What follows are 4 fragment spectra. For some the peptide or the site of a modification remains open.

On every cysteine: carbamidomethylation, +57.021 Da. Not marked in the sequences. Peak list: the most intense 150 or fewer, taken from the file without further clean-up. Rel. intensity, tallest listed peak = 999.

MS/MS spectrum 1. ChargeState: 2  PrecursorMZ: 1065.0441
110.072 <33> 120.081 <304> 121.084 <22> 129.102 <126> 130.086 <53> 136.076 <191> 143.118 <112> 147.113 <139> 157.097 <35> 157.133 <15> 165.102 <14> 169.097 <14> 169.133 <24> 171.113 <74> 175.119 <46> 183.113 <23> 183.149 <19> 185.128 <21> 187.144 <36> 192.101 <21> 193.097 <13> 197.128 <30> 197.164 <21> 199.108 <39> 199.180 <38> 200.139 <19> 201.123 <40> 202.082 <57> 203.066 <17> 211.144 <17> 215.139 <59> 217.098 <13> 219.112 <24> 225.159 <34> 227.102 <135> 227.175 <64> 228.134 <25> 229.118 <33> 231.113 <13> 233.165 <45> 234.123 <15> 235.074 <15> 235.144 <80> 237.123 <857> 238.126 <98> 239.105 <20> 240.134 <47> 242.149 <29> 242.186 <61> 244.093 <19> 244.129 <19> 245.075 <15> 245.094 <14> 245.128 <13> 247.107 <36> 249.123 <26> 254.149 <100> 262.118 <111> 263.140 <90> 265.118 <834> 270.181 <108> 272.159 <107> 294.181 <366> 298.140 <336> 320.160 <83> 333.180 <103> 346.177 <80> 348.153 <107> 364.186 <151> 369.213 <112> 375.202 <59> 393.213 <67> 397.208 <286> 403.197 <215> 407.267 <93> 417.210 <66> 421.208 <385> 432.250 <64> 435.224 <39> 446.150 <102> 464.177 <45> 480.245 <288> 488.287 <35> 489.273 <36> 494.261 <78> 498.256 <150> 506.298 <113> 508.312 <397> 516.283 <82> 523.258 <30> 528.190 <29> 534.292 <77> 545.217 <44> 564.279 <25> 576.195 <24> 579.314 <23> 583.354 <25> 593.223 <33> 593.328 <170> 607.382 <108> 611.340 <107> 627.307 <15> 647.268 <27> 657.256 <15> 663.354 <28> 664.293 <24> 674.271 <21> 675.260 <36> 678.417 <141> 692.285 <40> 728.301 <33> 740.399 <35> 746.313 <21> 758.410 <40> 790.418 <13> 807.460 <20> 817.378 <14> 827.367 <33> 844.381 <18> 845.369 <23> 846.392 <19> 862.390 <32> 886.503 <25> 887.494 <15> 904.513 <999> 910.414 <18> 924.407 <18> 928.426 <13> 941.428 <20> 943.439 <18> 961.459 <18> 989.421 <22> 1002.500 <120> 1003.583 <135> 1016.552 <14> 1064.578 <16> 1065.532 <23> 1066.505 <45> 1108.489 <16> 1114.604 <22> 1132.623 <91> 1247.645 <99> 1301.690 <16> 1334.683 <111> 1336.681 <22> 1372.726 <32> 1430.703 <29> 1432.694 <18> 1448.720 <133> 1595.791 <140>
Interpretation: TYVGIFNSDEVPEAVTIFK
Posterior probability: 99%
Elemental formula: C99H149N21O31
Monoisotopic mass: 2128.0728 Da
Error: +0.4 ppm
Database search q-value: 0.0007
What each peak is: 120.081 -> immonium F; 121.084 -> immonium F M+1; 129.102 -> y1-18; 130.086 -> y1-17; 136.076 -> immonium Y; 143.118 -> GI-28 internal; 147.113 -> y1; 157.097 -> VG internal; 169.133 -> VP-28 internal; 171.113 -> GI internal; 183.113 -> VT-18 internal; 187.144 -> TI-28 internal; 197.128 -> VP internal; 199.108 -> PE-28 internal; 201.123 -> VT internal; 202.082 -> NS internal; 203.066 -> SD internal; 215.139 -> TI internal; 227.102 -> PE internal; 229.118 -> EV internal; 234.123 -> FN-28 internal; 235.144 -> YV-28 internal; 237.123 -> a2; 238.126 -> a2 M+1; 245.075 -> DE internal; 247.107 -> b2-18; 254.149 -> AVT-18 internal; 262.118 -> FN internal; 263.140 -> YV internal; 265.118 -> b2; 270.181 -> VGI internal; 272.159 -> AVT internal; 294.181 -> y2; 298.140 -> PEA internal; 320.160 -> YVG internal; 346.177 -> b3-18; 364.186 -> b3; 375.202 -> IFN internal; 393.213 -> a4; 397.208 -> VPEA internal; 403.197 -> b4-18; 407.267 -> y3; 421.208 -> b4; 446.150 -> NSDE internal; 464.177 -> FNSD internal; 498.256 -> PEAVT internal; 506.298 -> a5; 508.312 -> y4; 516.283 -> b5-18; 534.292 -> b5; 607.382 -> y5; 611.340 -> PEAVTI internal; 663.354 -> b6-18; 678.417 -> y6; 807.460 -> y7; 886.503 -> y8-18; 887.494 -> y8-17; 904.513 -> y8; 1003.583 -> y9; 1108.489 -> b10-18; 1114.604 -> y10-18; 1132.623 -> y10; 1247.645 -> y11; 1334.683 -> y12; 1430.703 -> y13-18; 1448.720 -> y13; 1595.791 -> y14

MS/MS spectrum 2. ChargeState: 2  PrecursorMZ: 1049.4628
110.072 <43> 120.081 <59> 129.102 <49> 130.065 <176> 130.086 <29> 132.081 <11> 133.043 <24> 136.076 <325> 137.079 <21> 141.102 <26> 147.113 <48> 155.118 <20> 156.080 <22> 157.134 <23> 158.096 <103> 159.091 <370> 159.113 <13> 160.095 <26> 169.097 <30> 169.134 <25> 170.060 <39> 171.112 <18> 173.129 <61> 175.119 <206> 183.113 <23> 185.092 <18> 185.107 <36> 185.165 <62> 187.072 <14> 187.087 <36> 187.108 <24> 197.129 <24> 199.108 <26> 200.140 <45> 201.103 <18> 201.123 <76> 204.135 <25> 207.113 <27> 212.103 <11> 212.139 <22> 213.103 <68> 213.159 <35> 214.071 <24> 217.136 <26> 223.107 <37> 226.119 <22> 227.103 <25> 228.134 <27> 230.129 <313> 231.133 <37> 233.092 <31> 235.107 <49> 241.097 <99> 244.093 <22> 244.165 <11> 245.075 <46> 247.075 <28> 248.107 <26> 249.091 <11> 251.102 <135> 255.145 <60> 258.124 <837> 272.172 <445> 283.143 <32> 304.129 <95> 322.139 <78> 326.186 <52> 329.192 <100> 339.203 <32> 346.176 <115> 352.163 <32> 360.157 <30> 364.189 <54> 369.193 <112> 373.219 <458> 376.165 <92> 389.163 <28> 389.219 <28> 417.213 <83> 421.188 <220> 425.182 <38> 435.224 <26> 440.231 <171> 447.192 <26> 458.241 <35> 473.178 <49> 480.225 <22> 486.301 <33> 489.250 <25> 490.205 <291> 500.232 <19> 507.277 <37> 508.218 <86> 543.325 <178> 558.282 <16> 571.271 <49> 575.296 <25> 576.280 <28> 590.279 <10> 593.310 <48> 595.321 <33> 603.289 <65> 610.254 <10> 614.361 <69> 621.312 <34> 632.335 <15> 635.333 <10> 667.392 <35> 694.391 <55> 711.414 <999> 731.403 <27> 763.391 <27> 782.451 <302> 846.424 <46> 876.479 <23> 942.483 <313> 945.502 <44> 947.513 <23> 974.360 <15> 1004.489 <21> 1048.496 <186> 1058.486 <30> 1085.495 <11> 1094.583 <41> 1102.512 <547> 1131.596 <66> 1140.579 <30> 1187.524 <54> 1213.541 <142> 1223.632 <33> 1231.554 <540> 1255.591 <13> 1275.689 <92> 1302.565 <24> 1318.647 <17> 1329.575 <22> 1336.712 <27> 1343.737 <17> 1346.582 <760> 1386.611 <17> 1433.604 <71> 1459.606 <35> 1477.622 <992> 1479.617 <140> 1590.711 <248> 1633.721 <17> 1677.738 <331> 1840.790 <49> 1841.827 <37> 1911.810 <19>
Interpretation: WAYSIMDECCAPAGITPR
Posterior probability: 99%
Elemental formula: C90H136N24O28S3
Monoisotopic mass: 2096.9118 Da
Error: -0.4 ppm
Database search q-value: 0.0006
What each peak is: 133.043 -> immonium C(cam); 136.076 -> immonium Y; 137.079 -> immonium Y M+1; 141.102 -> AP-28 internal; 159.091 -> immonium W; 160.095 -> immonium W M+1; 169.097 -> AP internal; 171.112 -> GI internal; 173.129 -> SI-28 internal; 175.119 -> y1; 183.113 -> SI-18 internal; 199.108 -> TP internal; 201.123 -> SI internal; 207.113 -> AY-28 internal; 223.107 -> YS-28 internal; 226.119 -> PAG internal; 230.129 -> a2; 231.133 -> a2 M+1; 233.092 -> YS-18 internal; 235.107 -> AY internal; 245.075 -> DE internal; 247.075 -> MD internal; 251.102 -> YS internal; 255.145 -> y2-17; 258.124 -> b2; 272.172 -> y2; 304.129 -> AYS-18 internal; 322.139 -> AYS internal; 339.203 -> PAGI internal; 346.176 -> YSI-18 internal; 360.157 -> IMD internal; 364.189 -> YSI internal; 373.219 -> y3; 421.188 -> b3; 435.224 -> AYSI internal; 447.192 -> SIMD internal; 480.225 -> a4; 486.301 -> y4; 490.205 -> b4-18; 508.218 -> b4; 543.325 -> y5; 603.289 -> b5-18; 614.361 -> y6; 694.391 -> y7-17; 711.414 -> y7; 782.451 -> y8; 942.483 -> y9; 1085.495 -> y10-17; 1102.512 -> y10; 1213.541 -> y11-18; 1231.554 -> y11; 1346.582 -> y12; 1459.606 -> y13-18; 1477.622 -> y13; 1590.711 -> y14; 1677.738 -> y15; 1840.790 -> y16

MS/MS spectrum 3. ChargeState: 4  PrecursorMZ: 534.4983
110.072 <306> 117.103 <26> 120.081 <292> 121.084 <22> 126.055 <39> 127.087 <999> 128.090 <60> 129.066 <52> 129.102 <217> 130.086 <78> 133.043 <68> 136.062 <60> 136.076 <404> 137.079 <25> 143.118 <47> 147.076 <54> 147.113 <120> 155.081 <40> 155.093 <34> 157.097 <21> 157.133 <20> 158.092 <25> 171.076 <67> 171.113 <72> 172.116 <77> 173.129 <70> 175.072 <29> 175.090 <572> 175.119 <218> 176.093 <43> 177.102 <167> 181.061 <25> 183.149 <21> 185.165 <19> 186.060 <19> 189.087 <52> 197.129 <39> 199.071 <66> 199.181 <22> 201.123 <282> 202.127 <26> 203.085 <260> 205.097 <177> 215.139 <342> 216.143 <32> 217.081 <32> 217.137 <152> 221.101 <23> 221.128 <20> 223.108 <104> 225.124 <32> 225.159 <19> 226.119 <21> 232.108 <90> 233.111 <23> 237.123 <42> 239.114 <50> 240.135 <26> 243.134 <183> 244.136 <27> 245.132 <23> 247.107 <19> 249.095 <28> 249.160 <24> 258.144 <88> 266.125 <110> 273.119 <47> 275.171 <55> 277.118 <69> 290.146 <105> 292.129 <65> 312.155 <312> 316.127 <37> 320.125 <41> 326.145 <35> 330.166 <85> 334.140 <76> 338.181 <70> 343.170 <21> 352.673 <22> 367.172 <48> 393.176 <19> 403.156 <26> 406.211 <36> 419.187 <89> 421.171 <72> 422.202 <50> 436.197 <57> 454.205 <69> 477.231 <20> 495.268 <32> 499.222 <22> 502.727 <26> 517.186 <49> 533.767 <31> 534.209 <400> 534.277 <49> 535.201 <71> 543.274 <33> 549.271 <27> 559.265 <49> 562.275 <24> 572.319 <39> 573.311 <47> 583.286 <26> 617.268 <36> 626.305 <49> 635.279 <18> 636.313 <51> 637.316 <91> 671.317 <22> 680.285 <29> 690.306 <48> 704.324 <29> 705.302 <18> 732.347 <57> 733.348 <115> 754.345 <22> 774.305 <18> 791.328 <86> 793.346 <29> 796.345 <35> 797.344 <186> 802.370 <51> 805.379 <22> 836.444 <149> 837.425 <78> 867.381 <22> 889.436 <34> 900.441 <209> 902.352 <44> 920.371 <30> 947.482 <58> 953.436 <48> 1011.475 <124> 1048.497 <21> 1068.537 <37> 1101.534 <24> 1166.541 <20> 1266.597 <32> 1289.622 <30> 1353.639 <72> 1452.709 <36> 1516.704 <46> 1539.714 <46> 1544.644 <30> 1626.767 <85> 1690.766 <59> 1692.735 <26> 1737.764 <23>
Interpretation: AMIESSYSTHQPLMHM[Oxidation]QK
Posterior probability: 50%
Close rivals: AMIESSYSTHQPLM[Oxidation]HMQK (50%)
What each peak is (best match): 110.072 -> immonium H; 129.102 -> y1-18; 130.086 -> y1-17; 136.076 -> immonium Y; 137.079 -> immonium Y M+1; 147.113 -> y1; 175.090 -> a2; 176.093 -> a2 M+1; 203.085 -> b2; 258.144 -> y2-17; 275.171 -> y2; 312.155 -> IES-18 internal; 326.145 -> STH internal; 330.166 -> IES internal; 367.172 -> THQ internal; 422.202 -> y3; 454.205 -> STHQ internal; 495.268 -> y4-64; 559.265 -> y4; 583.286 -> y9^2+; 626.305 -> y5-64; 690.306 -> y5; 754.345 -> PLMHM[Oxidation]Q internal; 802.370 -> y13^2+; 836.444 -> y7-64; 900.441 -> y7; 1011.475 -> y8-17; 1266.597 -> y10; 1353.639 -> y11; 1452.709 -> y12-64; 1516.704 -> y12; 1626.767 -> y14-64; 1690.766 -> y14

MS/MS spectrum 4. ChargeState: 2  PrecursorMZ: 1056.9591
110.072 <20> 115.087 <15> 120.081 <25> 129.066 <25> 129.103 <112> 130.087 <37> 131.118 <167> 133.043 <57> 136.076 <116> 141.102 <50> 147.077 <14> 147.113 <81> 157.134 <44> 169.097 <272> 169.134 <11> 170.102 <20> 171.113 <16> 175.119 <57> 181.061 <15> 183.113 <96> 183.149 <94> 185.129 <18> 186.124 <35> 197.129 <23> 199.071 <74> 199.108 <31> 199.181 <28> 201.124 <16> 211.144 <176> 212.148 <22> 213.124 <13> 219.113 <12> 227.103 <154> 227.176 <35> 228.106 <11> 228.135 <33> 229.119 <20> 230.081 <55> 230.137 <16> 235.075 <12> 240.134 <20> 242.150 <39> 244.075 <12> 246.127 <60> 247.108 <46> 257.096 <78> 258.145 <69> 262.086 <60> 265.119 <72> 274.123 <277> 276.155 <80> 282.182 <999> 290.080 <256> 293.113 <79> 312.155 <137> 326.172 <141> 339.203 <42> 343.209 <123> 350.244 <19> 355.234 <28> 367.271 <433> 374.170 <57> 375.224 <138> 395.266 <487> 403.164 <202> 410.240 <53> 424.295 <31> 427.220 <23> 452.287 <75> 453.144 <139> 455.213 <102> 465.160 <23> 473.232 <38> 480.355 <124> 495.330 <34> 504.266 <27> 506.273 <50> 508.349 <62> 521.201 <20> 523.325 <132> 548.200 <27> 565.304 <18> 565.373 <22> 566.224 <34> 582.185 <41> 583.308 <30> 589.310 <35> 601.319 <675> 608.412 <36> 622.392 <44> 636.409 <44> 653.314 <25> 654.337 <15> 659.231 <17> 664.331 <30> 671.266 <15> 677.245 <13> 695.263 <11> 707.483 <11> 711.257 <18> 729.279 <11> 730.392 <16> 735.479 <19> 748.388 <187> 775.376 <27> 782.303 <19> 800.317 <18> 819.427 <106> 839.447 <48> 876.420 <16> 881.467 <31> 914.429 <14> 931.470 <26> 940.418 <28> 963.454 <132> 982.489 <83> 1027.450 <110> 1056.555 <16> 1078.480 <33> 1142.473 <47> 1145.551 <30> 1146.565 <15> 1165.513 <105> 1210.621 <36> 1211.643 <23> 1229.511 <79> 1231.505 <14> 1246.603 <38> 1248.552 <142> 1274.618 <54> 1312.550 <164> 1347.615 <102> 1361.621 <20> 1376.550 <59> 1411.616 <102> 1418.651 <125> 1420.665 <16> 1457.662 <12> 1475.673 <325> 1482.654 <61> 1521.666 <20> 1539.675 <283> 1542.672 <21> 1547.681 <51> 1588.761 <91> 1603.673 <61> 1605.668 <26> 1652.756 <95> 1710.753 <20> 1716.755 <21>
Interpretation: ICEYEGDTYYAFPEVEK
Posterior probability: 99%
Elemental formula: C96H133N19O33S
Monoisotopic mass: 2111.9034 Da
Error: +0.1 ppm
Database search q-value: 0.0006
What each peak is: 120.081 -> immonium F; 129.103 -> y1-18; 130.087 -> y1-17; 133.043 -> immonium C(cam); 136.076 -> immonium Y; 147.113 -> y1; 246.127 -> a2; 258.145 -> y2-18; 274.123 -> b2; 276.155 -> y2; 326.172 -> PEV internal; 374.170 -> FPE internal; 375.224 -> y3; 403.164 -> b3; 453.144 -> CEY internal; 455.213 -> PEVE internal; 465.160 -> YEGD internal; 473.232 -> FPEV internal; 504.266 -> y4; 566.224 -> b4; 582.185 -> CEYE internal; 583.308 -> y5-18; 601.319 -> y5; 695.263 -> b5; 748.388 -> y6; 819.427 -> y7; 982.489 -> y8; 1145.551 -> y9; 1146.565 -> y9 M+1; 1246.603 -> y10; 1361.621 -> y11; 1418.651 -> y12; 1547.681 -> y13; 1710.753 -> y14

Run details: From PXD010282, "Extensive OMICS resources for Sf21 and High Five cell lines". Species listed for the study: Spodoptera frugiperda and Trichoplusia ni. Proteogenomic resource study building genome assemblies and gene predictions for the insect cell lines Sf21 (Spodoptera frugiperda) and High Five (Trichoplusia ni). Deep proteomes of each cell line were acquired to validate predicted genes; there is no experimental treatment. Digestion was done with trypsin. Fragment peaks have been charge-reduced to 1+ wherever their charge could be determined.